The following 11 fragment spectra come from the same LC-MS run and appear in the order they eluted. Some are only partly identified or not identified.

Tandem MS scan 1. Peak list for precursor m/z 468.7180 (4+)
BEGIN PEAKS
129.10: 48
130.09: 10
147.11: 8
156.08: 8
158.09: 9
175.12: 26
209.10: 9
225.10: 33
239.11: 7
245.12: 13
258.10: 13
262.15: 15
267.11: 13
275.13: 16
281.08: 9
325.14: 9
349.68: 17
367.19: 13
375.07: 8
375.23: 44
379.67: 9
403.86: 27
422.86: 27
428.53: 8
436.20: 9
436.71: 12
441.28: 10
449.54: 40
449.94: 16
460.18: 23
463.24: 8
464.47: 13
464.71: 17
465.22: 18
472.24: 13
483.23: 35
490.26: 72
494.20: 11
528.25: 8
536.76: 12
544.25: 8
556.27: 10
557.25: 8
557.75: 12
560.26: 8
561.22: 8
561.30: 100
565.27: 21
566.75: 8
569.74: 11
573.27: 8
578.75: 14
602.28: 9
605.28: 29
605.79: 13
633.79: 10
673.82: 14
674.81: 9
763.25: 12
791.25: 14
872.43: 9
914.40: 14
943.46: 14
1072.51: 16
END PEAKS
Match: HSGSRHHEASSHADISR with an M+1 precursor
Match confidence: 90%
Calculated monoisotopic mass: 1869.8579 Da
Protein: Filaggrin (FLG, P20930)
Identified fragments:
BEGIN PEAKS
129.10: 48 none
130.09: 10 none
147.11: 8 none
156.08: 8 none
158.09: 9 y1-NH3
175.12: 26 y1
209.10: 9 internal HA
225.10: 33 b2
239.11: 7 internal HE-CO
245.12: 13 y2-NH3
258.10: 13 none
262.15: 15 y2
267.11: 13 internal HE
275.13: 16 internal HH
281.08: 9 none
325.14: 9 none
349.68: 17 y6++
367.19: 13 none
375.07: 8 none
375.23: 44 y3
379.67: 9 none
403.86: 27 y11+++
422.86: 27 none
428.53: 8 none
436.20: 9 none
436.71: 12 y8++
441.28: 10 none
449.54: 40 y12+++
449.94: 16 none
460.18: 23 none
463.24: 8 none
464.47: 13 none
464.71: 17 b8++
465.22: 18 none
472.24: 13 y9++
483.23: 35 none
490.26: 72 y4
494.20: 11 none
528.25: 8 none
536.76: 12 y10++
544.25: 8 none
556.27: 10 none
557.25: 8 none
557.75: 12 none
560.26: 8 none
561.22: 8 none
561.30: 100 y5
565.27: 21 none
566.75: 8 none
569.74: 11 none
573.27: 8 none
578.75: 14 b11-NH3++
602.28: 9 none
605.28: 29 y11++
605.79: 13 none
633.79: 10 none
673.82: 14 y12++
674.81: 9 none
763.25: 12 none
791.25: 14 none
872.43: 9 y8
914.40: 14 none
943.46: 14 y9
1072.51: 16 y10
END PEAKS

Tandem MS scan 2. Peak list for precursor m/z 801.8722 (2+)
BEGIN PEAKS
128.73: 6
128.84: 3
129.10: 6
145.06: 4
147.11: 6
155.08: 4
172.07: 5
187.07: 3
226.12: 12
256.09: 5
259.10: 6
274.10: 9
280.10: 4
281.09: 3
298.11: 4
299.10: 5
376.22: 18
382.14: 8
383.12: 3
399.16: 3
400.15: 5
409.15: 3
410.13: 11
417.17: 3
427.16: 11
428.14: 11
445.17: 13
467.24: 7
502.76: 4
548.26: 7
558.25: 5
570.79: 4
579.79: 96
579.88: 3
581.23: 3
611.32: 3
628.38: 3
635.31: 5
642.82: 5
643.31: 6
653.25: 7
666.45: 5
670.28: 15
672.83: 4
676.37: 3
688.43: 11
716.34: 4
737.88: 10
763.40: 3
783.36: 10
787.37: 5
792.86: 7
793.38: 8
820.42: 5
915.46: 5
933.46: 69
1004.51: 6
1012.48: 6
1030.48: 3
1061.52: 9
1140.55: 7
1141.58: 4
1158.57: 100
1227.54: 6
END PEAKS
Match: GNSGEPGAP(ox)GSKGDTGAK
Match confidence: 90%
Calculated monoisotopic mass: 1601.7281 Da
Protein: Collagen alpha-1(I) chain (COL1A1, P02452)
Identified fragments:
BEGIN PEAKS
128.73: 6 none
128.84: 3 none
129.10: 6 y1-H2O
145.06: 4 internal SG
147.11: 6 y1
155.08: 4 internal PG
172.07: 5 b2
187.07: 3 internal GE
226.12: 12 internal PGA
256.09: 5 internal SGE-H2O
259.10: 6 b3
274.10: 9 internal SGE
280.10: 4 none
281.09: 3 none
298.11: 4 b4-H2O
299.10: 5 b4-NH3
376.22: 18 y4
382.14: 8 none
383.12: 3 none
399.16: 3 none
400.15: 5 none
409.15: 3 none
410.13: 11 none
417.17: 3 a5
427.16: 11 b5-H2O
428.14: 11 b5-NH3
445.17: 13 b5
467.24: 7 y10++
502.76: 4 y11++
548.26: 7 y6
558.25: 5 internal P(ox)GSKGD
570.79: 4 y13-H2O++
579.79: 96 y13++
579.88: 3 none
581.23: 3 b7-H2O
611.32: 3 none
628.38: 3 none
635.31: 5 y14-H2O++
642.82: 5 none
643.31: 6 none
653.25: 7 b8-NH3
666.45: 5 none
670.28: 15 b8
672.83: 4 y15++
676.37: 3 y7
688.43: 11 none
716.34: 4 y16++
737.88: 10 none
763.40: 3 y8
783.36: 10 none
787.37: 5 none
792.86: 7 precursor-H2O++
793.38: 8 none
820.42: 5 y9
915.46: 5 y10-H2O
933.46: 69 y10
1004.51: 6 y11
1012.48: 6 none
1030.48: 3 none
1061.52: 9 y12
1140.55: 7 y13-H2O
1141.58: 4 none
1158.57: 100 y13
1227.54: 6 b14
END PEAKS

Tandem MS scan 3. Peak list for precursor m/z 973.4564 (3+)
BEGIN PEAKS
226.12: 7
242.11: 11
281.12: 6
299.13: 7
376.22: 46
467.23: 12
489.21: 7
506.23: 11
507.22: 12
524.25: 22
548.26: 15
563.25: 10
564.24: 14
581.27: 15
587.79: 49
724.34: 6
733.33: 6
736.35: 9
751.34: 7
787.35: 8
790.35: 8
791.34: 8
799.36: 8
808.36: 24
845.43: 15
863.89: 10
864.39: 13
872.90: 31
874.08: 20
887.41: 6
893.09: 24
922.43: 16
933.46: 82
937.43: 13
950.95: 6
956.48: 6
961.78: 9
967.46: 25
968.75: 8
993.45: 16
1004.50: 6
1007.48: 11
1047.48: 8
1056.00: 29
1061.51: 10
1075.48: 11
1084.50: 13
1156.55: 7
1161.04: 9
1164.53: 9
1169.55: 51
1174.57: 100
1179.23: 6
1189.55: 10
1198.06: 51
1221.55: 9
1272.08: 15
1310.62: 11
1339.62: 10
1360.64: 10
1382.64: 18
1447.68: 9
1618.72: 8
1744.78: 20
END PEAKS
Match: GPSGPQGP(ox)GGPP(ox)GPKGNSGEP(ox)GAP(ox)GSKGDTGAK
Match confidence: 75%
Runners-up: something unlisted (confidence 25%)
Identified fragments:
BEGIN PEAKS
226.12: 7 internal PQ
242.11: 11 b3
281.12: 6 b4-H2O
299.13: 7 b4
376.22: 46 y4
467.23: 12 y10++
489.21: 7 none
506.23: 11 b6-H2O
507.22: 12 b6-NH3
524.25: 22 b6
548.26: 15 y6
563.25: 10 b7-H2O
564.24: 14 b7-NH3
581.27: 15 b7
587.79: 49 y13++
724.34: 6 y16++
733.33: 6 b9-H2O
736.35: 9 b17++
751.34: 7 b9
787.35: 8 none
790.35: 8 b10-H2O
791.34: 8 b10-NH3
799.36: 8 none
808.36: 24 b10
845.43: 15 none
863.89: 10 b20-H2O++
864.39: 13 b20-NH3++
872.90: 31 b20++
874.08: 20 none
887.41: 6 b11-H2O
893.09: 24 y30+++
922.43: 16 y20++
933.46: 82 y10
937.43: 13 none
950.95: 6 y21++
956.48: 6 none
961.78: 9 none
967.46: 25 precursor-H2O+++
968.75: 8 none
993.45: 16 b23++
1004.50: 6 y11
1007.48: 11 y22++
1047.48: 8 y23-NH3++
1056.00: 29 y23++
1061.51: 10 y12
1075.48: 11 b13
1084.50: 13 y24++
1156.55: 7 y13-H2O
1161.04: 9 y26-NH3++
1164.53: 9 none
1169.55: 51 y26++
1174.57: 100 y13
1179.23: 6 none
1189.55: 10 y27-NH3++
1198.06: 51 y27++
1221.55: 9 none
1272.08: 15 b29++
1310.62: 11 y29++
1339.62: 10 none
1360.64: 10 y15
1382.64: 18 y31++
1447.68: 9 y16
1618.72: 8 y18
1744.78: 20 b20
END PEAKS

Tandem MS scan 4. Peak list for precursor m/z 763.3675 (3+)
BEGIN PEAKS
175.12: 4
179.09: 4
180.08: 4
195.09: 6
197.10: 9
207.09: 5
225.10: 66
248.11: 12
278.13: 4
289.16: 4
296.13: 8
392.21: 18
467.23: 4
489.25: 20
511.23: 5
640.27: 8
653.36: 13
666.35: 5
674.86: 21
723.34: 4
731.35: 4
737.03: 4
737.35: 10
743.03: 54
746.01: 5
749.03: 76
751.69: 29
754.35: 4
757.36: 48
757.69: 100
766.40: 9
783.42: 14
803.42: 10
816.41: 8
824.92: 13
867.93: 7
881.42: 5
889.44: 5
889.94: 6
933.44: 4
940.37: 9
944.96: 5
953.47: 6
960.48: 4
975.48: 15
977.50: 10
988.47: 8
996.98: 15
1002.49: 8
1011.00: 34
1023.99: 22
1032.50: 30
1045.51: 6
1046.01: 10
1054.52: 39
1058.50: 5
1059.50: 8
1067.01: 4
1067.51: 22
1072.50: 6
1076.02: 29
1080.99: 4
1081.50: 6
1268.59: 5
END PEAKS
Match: HSASQEGQDTIR(cit)GHPGPSRGGR
Match confidence: 90%
Calculated monoisotopic mass: 2287.0802 Da
Protein: Filaggrin (FLG, P20930)
Identified fragments:
BEGIN PEAKS
175.12: 4 y1
179.09: 4 none
180.08: 4 none
195.09: 6 internal GH
197.10: 9 a2
207.09: 5 b2-H2O
225.10: 66 b2
248.11: 12 none
278.13: 4 b3-H2O
289.16: 4 y3
296.13: 8 b3
392.21: 18 y8++
467.23: 4 none
489.25: 20 y10++
511.23: 5 b5
640.27: 8 b6
653.36: 13 none
666.35: 5 y13-NH3++
674.86: 21 y13++
723.34: 4 none
731.35: 4 none
737.03: 4 none
737.35: 10 none
743.03: 54 none
746.01: 5 none
749.03: 76 none
751.69: 29 none
754.35: 4 none
757.36: 48 precursor-H2O+++
757.69: 100 precursor-NH3+++
766.40: 9 y8-NH3
783.42: 14 y8
803.42: 10 none
816.41: 8 y16-NH3++
824.92: 13 y16++
867.93: 7 none
881.42: 5 none
889.44: 5 y17++
889.94: 6 y17++ isotope
933.44: 4 none
940.37: 9 b9
944.96: 5 y18-NH3++
953.47: 6 y18++
960.48: 4 y10-NH3
975.48: 15 none
977.50: 10 y10
988.47: 8 y19-NH3++
996.98: 15 y19++
1002.49: 8 none
1011.00: 34 none
1023.99: 22 y20-NH3++
1032.50: 30 y20++
1045.51: 6 none
1046.01: 10 none
1054.52: 39 none
1058.50: 5 none
1059.50: 8 none
1067.01: 4 y21-H2O++
1067.51: 22 y21-NH3++
1072.50: 6 none
1076.02: 29 y21++
1080.99: 4 none
1081.50: 6 none
1268.59: 5 none
END PEAKS

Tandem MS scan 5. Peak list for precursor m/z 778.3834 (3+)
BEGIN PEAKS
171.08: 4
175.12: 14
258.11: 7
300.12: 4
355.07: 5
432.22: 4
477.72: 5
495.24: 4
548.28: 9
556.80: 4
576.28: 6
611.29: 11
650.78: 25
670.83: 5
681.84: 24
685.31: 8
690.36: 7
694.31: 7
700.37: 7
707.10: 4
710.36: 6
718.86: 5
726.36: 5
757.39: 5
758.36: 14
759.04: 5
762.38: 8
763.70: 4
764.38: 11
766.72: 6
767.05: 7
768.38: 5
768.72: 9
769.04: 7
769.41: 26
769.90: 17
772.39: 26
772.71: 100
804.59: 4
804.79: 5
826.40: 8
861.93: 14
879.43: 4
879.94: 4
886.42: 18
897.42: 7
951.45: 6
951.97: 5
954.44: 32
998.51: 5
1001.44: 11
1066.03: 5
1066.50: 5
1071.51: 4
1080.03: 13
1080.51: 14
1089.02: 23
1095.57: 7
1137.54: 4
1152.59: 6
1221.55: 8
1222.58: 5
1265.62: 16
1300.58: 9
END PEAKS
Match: RGPNGEAGSAGPP(ox)GPP(ox)GLRGSP(ox)GSR
Match confidence: 40%
Runners-up: something unlisted (confidence 60%)
Identified fragments:
BEGIN PEAKS
171.08: 4 internal P(ox)G
175.12: 14 y1
258.11: 7 internal GEA
300.12: 4 none
355.07: 5 none
432.22: 4 y4
477.72: 5 b11++
495.24: 4 none
548.28: 9 y11-NH3++
556.80: 4 y11++
576.28: 6 y6
611.29: 11 b6
650.78: 25 none
670.83: 5 none
681.84: 24 y14-NH3++
685.31: 8 none
690.36: 7 y14++
694.31: 7 none
700.37: 7 none
707.10: 4 none
710.36: 6 y15-NH3++
718.86: 5 y15++
726.36: 5 none
757.39: 5 none
758.36: 14 none
759.04: 5 none
762.38: 8 none
763.70: 4 none
764.38: 11 none
766.72: 6 none
767.05: 7 none
768.38: 5 none
768.72: 9 none
769.04: 7 none
769.41: 26 none
769.90: 17 none
772.39: 26 precursor-H2O+++
772.71: 100 precursor-NH3+++
804.59: 4 none
804.79: 5 none
826.40: 8 y18++
861.93: 14 y19++
879.43: 4 b19++
879.94: 4 none
886.42: 18 none
897.42: 7 b10
951.45: 6 b21++
951.97: 5 none
954.44: 32 b11
998.51: 5 y10-NH3
1001.44: 11 none
1066.03: 5 none
1066.50: 5 none
1071.51: 4 b24-NH3++
1080.03: 13 b24++
1080.51: 14 y24-NH3++
1089.02: 23 y24++
1095.57: 7 y11-NH3
1137.54: 4 none
1152.59: 6 y12-NH3
1221.55: 8 b14
1222.58: 5 none
1265.62: 16 y13-NH3
1300.58: 9 b15-H2O
END PEAKS

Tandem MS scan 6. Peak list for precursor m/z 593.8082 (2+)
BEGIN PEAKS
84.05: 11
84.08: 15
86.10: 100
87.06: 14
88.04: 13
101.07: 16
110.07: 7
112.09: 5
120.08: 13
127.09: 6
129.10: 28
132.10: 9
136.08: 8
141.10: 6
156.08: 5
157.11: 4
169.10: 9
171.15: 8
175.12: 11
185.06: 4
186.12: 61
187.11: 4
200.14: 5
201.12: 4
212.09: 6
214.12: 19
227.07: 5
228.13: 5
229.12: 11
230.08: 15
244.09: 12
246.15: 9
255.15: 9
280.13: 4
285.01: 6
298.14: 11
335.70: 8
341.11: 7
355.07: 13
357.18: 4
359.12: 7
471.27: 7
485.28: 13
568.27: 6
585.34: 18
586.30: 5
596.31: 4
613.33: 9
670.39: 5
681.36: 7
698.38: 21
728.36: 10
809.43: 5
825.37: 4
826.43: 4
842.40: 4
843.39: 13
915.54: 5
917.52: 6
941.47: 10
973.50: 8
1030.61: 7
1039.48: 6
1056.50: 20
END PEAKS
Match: NVKENIQDNI
Match confidence: 99%
Calculated monoisotopic mass: 1185.5990 Da
Protein: Inter-alpha-trypsin inhibitor heavy chain H2 (ITIH2, P19823)
Identified fragments:
BEGIN PEAKS
84.05: 11 imm(E-H2O)
84.08: 15 imm(K-NH3)
86.10: 100 imm(L/I)
87.06: 14 a1
88.04: 13 imm(D)
101.07: 16 imm(Q)
110.07: 7 none
112.09: 5 none
120.08: 13 none
127.09: 6 none
129.10: 28 none
132.10: 9 y1
136.08: 8 none
141.10: 6 none
156.08: 5 none
157.11: 4 none
169.10: 9 none
171.15: 8 none
175.12: 11 none
185.06: 4 none
186.12: 61 a2
187.11: 4 none
200.14: 5 none
201.12: 4 none
212.09: 6 none
214.12: 19 b2
227.07: 5 none
228.13: 5 y2-H2O
229.12: 11 y2-NH3
230.08: 15 none
244.09: 12 none
246.15: 9 y2
255.15: 9 none
280.13: 4 none
285.01: 6 none
298.14: 11 none
335.70: 8 none
341.11: 7 none
355.07: 13 none
357.18: 4 internal ENI
359.12: 7 none
471.27: 7 none
485.28: 13 internal KENI
568.27: 6 b5-NH3
585.34: 18 none
586.30: 5 none
596.31: 4 none
613.33: 9 none
670.39: 5 a6
681.36: 7 b6-NH3
698.38: 21 b6
728.36: 10 none
809.43: 5 none
825.37: 4 none
826.43: 4 none
842.40: 4 none
843.39: 13 none
915.54: 5 none
917.52: 6 none
941.47: 10 b8
973.50: 8 y8
1030.61: 7 none
1039.48: 6 none
1056.50: 20 none
END PEAKS

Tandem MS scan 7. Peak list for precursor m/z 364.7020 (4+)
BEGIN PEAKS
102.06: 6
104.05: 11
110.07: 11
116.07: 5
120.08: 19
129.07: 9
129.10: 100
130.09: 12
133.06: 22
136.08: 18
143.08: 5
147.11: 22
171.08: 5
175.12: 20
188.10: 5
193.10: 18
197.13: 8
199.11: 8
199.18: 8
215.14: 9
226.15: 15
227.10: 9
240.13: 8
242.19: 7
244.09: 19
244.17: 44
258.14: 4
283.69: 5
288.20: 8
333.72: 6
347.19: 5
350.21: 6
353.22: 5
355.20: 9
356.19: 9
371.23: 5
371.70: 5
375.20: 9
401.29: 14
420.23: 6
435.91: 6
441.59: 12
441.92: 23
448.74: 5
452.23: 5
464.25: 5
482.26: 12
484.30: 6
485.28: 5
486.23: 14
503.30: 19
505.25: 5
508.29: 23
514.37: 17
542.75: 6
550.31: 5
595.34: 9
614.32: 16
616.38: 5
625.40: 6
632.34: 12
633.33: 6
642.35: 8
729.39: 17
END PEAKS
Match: N(deam)QLKELPEKMPK
Match confidence: 80%
Runners-up: NQ(deam)LKELPEKMPK (confidence 20%)
The fragments leave the site open.
Protein: Decorin (DCN, P07585)
Identified fragments for the leading candidate:
BEGIN PEAKS
102.06: 6 imm(E)
104.05: 11 imm(M)
110.07: 11 none
116.07: 5 none
120.08: 19 none
129.07: 9 none
129.10: 100 y1-H2O
130.09: 12 y1-NH3
133.06: 22 none
136.08: 18 none
143.08: 5 none
147.11: 22 y1
171.08: 5 none
175.12: 20 none
188.10: 5 none
193.10: 18 none
197.13: 8 none
199.11: 8 none
199.18: 8 none
215.14: 9 none
226.15: 15 y2-H2O
227.10: 9 none
240.13: 8 none
242.19: 7 none
244.09: 19 b2
244.17: 44 y2
258.14: 4 none
283.69: 5 none
288.20: 8 none
333.72: 6 none
347.19: 5 none
350.21: 6 none
353.22: 5 internal LKE-H2O
355.20: 9 b6-H2O++
356.19: 9 y6-H2O++
371.23: 5 internal LKE
371.70: 5 none
375.20: 9 y3
401.29: 14 none
420.23: 6 none
435.91: 6 none
441.59: 12 none
441.92: 23 none
448.74: 5 none
452.23: 5 none
464.25: 5 none
482.26: 12 none
484.30: 6 none
485.28: 5 none
486.23: 14 internal PEKM
503.30: 19 y4
505.25: 5 none
508.29: 23 none
514.37: 17 none
542.75: 6 none
550.31: 5 y9++
595.34: 9 none
614.32: 16 b5
616.38: 5 none
625.40: 6 none
632.34: 12 y5
633.33: 6 none
642.35: 8 none
729.39: 17 y6
END PEAKS

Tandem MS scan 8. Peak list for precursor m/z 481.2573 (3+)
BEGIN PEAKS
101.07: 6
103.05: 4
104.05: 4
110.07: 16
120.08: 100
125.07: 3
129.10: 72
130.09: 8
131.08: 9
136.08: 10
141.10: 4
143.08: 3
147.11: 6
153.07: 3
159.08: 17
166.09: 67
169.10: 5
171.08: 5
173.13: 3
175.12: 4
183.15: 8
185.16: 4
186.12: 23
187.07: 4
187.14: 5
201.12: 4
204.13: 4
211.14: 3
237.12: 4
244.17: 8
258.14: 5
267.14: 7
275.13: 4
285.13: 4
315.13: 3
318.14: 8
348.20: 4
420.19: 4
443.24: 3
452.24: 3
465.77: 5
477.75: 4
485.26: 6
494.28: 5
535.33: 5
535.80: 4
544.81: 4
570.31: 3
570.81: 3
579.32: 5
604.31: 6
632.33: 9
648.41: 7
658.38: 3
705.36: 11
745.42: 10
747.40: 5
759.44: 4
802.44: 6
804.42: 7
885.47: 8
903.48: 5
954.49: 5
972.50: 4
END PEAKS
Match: GKPIHHFLGTSTF
Match confidence: 99%
Calculated monoisotopic mass: 1440.7514 Da
Protein: All-trans-retinol dehydrogenase [NAD(+)] ADH1B (ADH1B, P00325)
Identified fragments:
BEGIN PEAKS
101.07: 6 none
103.05: 4 none
104.05: 4 none
110.07: 16 imm(H)
120.08: 100 imm(F)
125.07: 3 none
129.10: 72 none
130.09: 8 none
131.08: 9 internal GT-CO
136.08: 10 none
141.10: 4 none
143.08: 3 none
147.11: 6 none
153.07: 3 none
159.08: 17 internal GT
166.09: 67 y1
169.10: 5 b2-NH3
171.08: 5 none
173.13: 3 none
175.12: 4 none
183.15: 8 internal PI-CO
185.16: 4 none
186.12: 23 b2
187.07: 4 none
187.14: 5 none
201.12: 4 none
204.13: 4 none
211.14: 3 internal PI
237.12: 4 none
244.17: 8 none
258.14: 5 none
267.14: 7 y2
275.13: 4 internal HH
285.13: 4 internal HF
315.13: 3 none
318.14: 8 none
348.20: 4 internal PIH
420.19: 4 none
443.24: 3 none
452.24: 3 none
465.77: 5 b8++
477.75: 4 none
485.26: 6 internal PIHH
494.28: 5 b9++
535.33: 5 none
535.80: 4 b10-H2O++
544.81: 4 b10++
570.31: 3 none
570.81: 3 none
579.32: 5 b11-H2O++
604.31: 6 none
632.33: 9 internal PIHHF
648.41: 7 none
658.38: 3 none
705.36: 11 none
745.42: 10 internal PIHHFL
747.40: 5 none
759.44: 4 none
802.44: 6 none
804.42: 7 none
885.47: 8 none
903.48: 5 none
954.49: 5 none
972.50: 4 none
END PEAKS

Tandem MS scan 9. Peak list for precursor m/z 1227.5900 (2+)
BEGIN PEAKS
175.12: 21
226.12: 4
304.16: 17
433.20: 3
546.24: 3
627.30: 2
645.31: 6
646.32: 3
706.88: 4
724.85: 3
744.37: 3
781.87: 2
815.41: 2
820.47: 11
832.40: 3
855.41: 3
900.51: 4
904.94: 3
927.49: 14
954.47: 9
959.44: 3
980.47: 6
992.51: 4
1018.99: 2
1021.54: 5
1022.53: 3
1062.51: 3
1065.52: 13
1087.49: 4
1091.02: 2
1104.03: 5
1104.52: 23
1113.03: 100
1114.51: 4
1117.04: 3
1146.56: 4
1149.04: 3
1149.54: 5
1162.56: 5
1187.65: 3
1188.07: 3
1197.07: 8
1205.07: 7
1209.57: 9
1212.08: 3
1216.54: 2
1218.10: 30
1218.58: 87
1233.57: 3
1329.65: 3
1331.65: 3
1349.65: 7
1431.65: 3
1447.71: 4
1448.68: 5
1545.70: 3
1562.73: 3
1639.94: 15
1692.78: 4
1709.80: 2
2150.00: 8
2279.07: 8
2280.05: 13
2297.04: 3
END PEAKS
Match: LDTSEVVFNSKEQGSWGREER with an M+1 precursor
Match confidence: 99%
Calculated monoisotopic mass: 2452.1619 Da
Protein: Galectin-7 (LGALS7, P47929)
Identified fragments:
BEGIN PEAKS
175.12: 21 y1
226.12: 4 none
304.16: 17 y2
433.20: 3 y3
546.24: 3 b5
627.30: 2 b6-H2O
645.31: 6 b6
646.32: 3 y5
706.88: 4 none
724.85: 3 y12++
744.37: 3 b7
781.87: 2 y13++
815.41: 2 none
820.47: 11 none
832.40: 3 y6
855.41: 3 y14++
900.51: 4 none
904.94: 3 y15++
927.49: 14 none
954.47: 9 y16++
959.44: 3 y8-NH3
980.47: 6 none
992.51: 4 none
1018.99: 2 y17++
1021.54: 5 none
1022.53: 3 none
1062.51: 3 y18++
1065.52: 13 none
1087.49: 4 y9-NH3
1091.02: 2 none
1104.03: 5 y19-H2O++
1104.52: 23 y9
1113.03: 100 y19++
1114.51: 4 none
1117.04: 3 none
1146.56: 4 none
1149.04: 3 none
1149.54: 5 none
1162.56: 5 none
1187.65: 3 none
1188.07: 3 none
1197.07: 8 none
1205.07: 7 none
1209.57: 9 none
1212.08: 3 none
1216.54: 2 y10-NH3
1218.10: 30 precursor-H2O++
1218.58: 87 precursor-NH3++
1233.57: 3 y10
1329.65: 3 none
1331.65: 3 b12-H2O
1349.65: 7 b12
1431.65: 3 y12-NH3
1447.71: 4 none
1448.68: 5 y12
1545.70: 3 y13-NH3
1562.73: 3 y13
1639.94: 15 none
1692.78: 4 y14-NH3
1709.80: 2 y14
2150.00: 8 b19
2279.07: 8 b20
2280.05: 13 none
2297.04: 3 none
END PEAKS

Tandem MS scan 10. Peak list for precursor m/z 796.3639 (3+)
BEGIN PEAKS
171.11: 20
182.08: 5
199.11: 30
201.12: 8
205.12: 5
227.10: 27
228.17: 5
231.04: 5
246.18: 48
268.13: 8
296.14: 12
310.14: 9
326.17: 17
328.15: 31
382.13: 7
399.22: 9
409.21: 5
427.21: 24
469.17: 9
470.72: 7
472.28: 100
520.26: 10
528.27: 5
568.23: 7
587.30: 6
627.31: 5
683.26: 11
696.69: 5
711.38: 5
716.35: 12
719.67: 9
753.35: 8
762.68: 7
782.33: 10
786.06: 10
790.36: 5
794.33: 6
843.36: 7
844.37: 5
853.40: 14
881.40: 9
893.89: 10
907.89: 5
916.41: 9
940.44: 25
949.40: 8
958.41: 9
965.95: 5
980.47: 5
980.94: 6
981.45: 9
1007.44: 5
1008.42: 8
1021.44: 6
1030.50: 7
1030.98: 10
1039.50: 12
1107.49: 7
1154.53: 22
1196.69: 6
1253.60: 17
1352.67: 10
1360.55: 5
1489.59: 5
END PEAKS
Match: TPEVTC(gsh)VVVDVSHEDPEVK
Match confidence: 85%
Runners-up: something unlisted (confidence 15%)
Calculated monoisotopic mass: 2386.0668 Da
Identified fragments:
BEGIN PEAKS
171.11: 20 a2
182.08: 5 none
199.11: 30 b2
201.12: 8 internal VT
205.12: 5 none
227.10: 27 internal PE
228.17: 5 y2-H2O
231.04: 5 none
246.18: 48 y2
268.13: 8 none
296.14: 12 none
310.14: 9 b3-H2O
326.17: 17 internal PEV
328.15: 31 b3
382.13: 7 internal HED
399.22: 9 a4
409.21: 5 b4-H2O
427.21: 24 b4
469.17: 9 internal SHED
470.72: 7 y8++
472.28: 100 y4
520.26: 10 y9++
528.27: 5 b5
568.23: 7 none
587.30: 6 y5
627.31: 5 y11++
683.26: 11 none
696.69: 5 none
711.38: 5 none
716.35: 12 y6
719.67: 9 none
753.35: 8 none
762.68: 7 y18+++
782.33: 10 none
786.06: 10 none
790.36: 5 precursor-H2O+++
794.33: 6 none
843.36: 7 none
844.37: 5 none
853.40: 14 y7
881.40: 9 none
893.89: 10 none
907.89: 5 none
916.41: 9 none
940.44: 25 y8
949.40: 8 b15-H2O++
958.41: 9 b15++
965.95: 5 none
980.47: 5 none
980.94: 6 y15++
981.45: 9 y15++ isotope
1007.44: 5 none
1008.42: 8 none
1021.44: 6 none
1030.50: 7 none
1030.98: 10 none
1039.50: 12 y9
1107.49: 7 none
1154.53: 22 y10
1196.69: 6 none
1253.60: 17 y11
1352.67: 10 y12
1360.55: 5 none
1489.59: 5 none
END PEAKS

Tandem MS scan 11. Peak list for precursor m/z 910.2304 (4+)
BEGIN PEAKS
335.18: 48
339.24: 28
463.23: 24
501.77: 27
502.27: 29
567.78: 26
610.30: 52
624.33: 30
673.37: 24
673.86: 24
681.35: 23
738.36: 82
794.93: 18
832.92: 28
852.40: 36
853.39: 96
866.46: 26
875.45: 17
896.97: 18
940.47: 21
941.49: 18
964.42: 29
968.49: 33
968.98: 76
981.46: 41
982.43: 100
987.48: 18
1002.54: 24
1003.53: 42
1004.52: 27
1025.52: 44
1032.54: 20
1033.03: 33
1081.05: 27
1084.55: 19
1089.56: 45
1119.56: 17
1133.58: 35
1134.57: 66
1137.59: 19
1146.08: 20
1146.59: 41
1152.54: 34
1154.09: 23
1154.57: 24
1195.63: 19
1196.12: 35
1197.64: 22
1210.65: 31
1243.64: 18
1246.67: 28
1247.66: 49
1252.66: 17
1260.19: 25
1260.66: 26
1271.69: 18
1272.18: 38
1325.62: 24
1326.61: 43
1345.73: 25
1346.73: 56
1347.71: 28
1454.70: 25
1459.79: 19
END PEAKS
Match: KVTFNGLNQMIVIELGTNPLKSSGIEN(deam)GAFQGMK with an M+1 precursor
Match confidence: 90%
Calculated monoisotopic mass: 3635.8691 Da
Protein: Decorin (DCN, P07585)
Identified fragments:
BEGIN PEAKS
335.18: 48 y3
339.24: 28 internal PLK
463.23: 24 y4
501.77: 27 b9++
502.27: 29 b9++ isotope
567.78: 26 none
610.30: 52 y5
624.33: 30 none
673.37: 24 b12++
673.86: 24 none
681.35: 23 y6
738.36: 82 y7
794.93: 18 none
832.92: 28 y16++
852.40: 36 none
853.39: 96 y8
866.46: 26 none
875.45: 17 none
896.97: 18 none
940.47: 21 y18++
941.49: 18 none
964.42: 29 y9-H2O
968.49: 33 none
968.98: 76 y19++
981.46: 41 none
982.43: 100 y9
987.48: 18 none
1002.54: 24 b9
1003.53: 42 none
1004.52: 27 none
1025.52: 44 y20++
1032.54: 20 none
1033.03: 33 none
1081.05: 27 y21-H2O++
1084.55: 19 none
1089.56: 45 none
1119.56: 17 none
1133.58: 35 b10
1134.57: 66 none
1137.59: 19 y22-H2O++
1146.08: 20 none
1146.59: 41 y22++
1152.54: 34 y11
1154.09: 23 none
1154.57: 24 none
1195.63: 19 none
1196.12: 35 y23++
1197.64: 22 none
1210.65: 31 none
1243.64: 18 none
1246.67: 28 b11
1247.66: 49 none
1252.66: 17 y24++
1260.19: 25 none
1260.66: 26 none
1271.69: 18 b24++
1272.18: 38 none
1325.62: 24 none
1326.61: 43 y13
1345.73: 25 b12
1346.73: 56 b12 isotope
1347.71: 28 none
1454.70: 25 y14
1459.79: 19 none
END PEAKS

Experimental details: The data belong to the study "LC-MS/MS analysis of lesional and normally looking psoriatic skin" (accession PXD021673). The sample was obtained from Homo sapiens. Label-free proteomics of skin biopsies comparing lesional and normally looking (uninvolved) skin of plaque psoriasis patients with skin of healthy volunteers. Each patient gave a paired lesional and uninvolved biopsy; volunteers gave one biopsy each (5 per group). Differentially expressed proteins were examined for metabolic changes and estrogen-responsive proteins. Conditions of this sample: material: healthy skin; clinical group: healthy volunteer. Proteins were digested with trypsin. Fragmentation was carried out by HCD, with Q Exactive as the instrument.